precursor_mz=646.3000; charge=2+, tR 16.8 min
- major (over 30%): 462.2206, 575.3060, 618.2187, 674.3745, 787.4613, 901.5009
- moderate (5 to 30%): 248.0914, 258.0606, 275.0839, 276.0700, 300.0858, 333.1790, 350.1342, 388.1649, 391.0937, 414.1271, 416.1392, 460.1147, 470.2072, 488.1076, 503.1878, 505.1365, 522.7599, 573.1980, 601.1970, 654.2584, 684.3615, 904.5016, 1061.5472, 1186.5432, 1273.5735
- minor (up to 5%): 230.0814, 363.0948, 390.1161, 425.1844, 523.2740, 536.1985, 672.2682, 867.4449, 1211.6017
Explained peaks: y3 (333.18) | y4 (462.22) | y5 (575.31) | y6 (674.37) | y7 (787.46) | y8 (901.50) | b3 (391.09) | b4 (505.14) | b5 (618.22) | y9-NH3 2+ (522.76) | b4-NH3 (488.11) | b5-NH3 (601.20) | a3 (363.09) | C[Carbamidomethyl]N internal (275.08) | C[Carbamidomethyl]NL internal (388.16)
Sequence: DDC[Carbamidomethyl]NLVIEGEK, 99%
Error: +7.2 ppm; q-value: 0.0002; Order not shown by the fragments: D1-C3, G9-K11

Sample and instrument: Digest: trypsin. Mass spectrometer used: timsTOF Pro.